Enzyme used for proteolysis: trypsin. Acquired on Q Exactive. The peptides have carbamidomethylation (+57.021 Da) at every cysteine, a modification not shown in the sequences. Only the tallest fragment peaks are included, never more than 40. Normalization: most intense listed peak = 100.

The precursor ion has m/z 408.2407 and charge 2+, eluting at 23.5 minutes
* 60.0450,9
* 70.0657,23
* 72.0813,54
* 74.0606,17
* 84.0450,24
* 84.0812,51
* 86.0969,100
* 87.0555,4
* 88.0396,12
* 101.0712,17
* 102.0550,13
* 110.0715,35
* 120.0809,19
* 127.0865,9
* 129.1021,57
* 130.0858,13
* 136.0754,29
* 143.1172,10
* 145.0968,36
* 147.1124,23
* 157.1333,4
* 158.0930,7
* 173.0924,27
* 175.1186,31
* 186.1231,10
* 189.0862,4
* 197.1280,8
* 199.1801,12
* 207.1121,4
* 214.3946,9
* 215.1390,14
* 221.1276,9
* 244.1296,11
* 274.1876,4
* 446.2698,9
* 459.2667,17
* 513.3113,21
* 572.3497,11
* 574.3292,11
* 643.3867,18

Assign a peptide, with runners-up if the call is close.
TAALGVQR
Assignment confidence: 99%

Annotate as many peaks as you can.
72.0813: imm. V
74.0606: a1
84.0450: imm. Q-NH3
86.0969: imm. L/I
101.0712: imm. Q
145.0968: a2
158.0930: y1-NH3
173.0924: b2
175.1186: y1
244.1296: b3
459.2667: y4
572.3497: y5
643.3867: y6

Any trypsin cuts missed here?
None.

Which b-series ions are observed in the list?
b2 and b3.

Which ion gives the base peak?
m/z 86.0969 = imm. L/I; the immonium ion of leucine or isoleucine.